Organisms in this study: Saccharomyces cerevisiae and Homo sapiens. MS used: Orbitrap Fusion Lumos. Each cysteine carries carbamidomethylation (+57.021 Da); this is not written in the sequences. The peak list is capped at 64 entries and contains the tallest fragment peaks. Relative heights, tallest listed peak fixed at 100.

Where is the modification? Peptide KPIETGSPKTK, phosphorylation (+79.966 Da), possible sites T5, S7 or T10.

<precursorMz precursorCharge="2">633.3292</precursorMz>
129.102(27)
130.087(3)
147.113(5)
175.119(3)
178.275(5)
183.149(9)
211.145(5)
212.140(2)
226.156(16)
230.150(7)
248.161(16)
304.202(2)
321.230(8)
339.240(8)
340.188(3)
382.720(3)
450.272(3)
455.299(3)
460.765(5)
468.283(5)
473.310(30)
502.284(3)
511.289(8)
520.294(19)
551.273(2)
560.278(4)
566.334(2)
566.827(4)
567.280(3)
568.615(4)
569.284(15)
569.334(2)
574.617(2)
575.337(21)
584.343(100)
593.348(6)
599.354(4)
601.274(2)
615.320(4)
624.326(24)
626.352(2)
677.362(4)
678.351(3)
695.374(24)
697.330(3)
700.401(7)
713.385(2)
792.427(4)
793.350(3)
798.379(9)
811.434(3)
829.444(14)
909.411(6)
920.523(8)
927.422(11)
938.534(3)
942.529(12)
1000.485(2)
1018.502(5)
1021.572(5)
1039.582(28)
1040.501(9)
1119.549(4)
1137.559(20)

S7 carries the modification: KPIETGS(ph)PKTK. Localization to S7 is in line with b5 at 569.334, b6 at 626.352 and y6 at 697.330; localization to T5 is not. Modification at S7 explains y2 at 248.161, y4 at 473.310 and b9 at 1018.502; modification at T10 does not.

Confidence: confident
What each peak is: 147.113 -> y1; 248.161 -> y2; 473.310 -> y4; 697.330 -> y6; 798.379 -> y7; 927.422 -> y8; 1040.501 -> y9; 1137.559 -> y10; 569.284 -> y10++; 226.156 -> b2; 339.240 -> b3; 468.283 -> b4; 569.334 -> b5; 626.352 -> b6; 793.350 -> b7; 1018.502 -> b9; 1119.549 -> b10; 560.278 -> b10++; 129.102 -> y1-H2O; 130.087 -> y1-NH3; 230.150 -> y2-H2O; 455.299 -> y4-H2O; 599.354 -> y6-H3PO4; 700.401 -> y7-H3PO4; 829.444 -> y8-H3PO4; 909.411 -> y8-H2O; 942.529 -> y9-H3PO4; 1039.582 -> y10-H3PO4; 520.294 -> y10-H3PO4++; 321.230 -> b3-H2O; 450.272 -> b4-H2O; 695.374 -> b7-H3PO4; 792.427 -> b8-H3PO4; 920.523 -> b9-H3PO4; 1000.485 -> b9-H2O; 460.765 -> b9-H3PO4++; 1021.572 -> b10-H3PO4; 511.289 -> b10-H3PO4++; 551.273 -> b10-H2O++; 584.343 -> prec-H3PO4++; 624.326 -> prec-H2O++; 183.149 -> int PI-CO; 211.145 -> int PI; 340.188 -> int PIE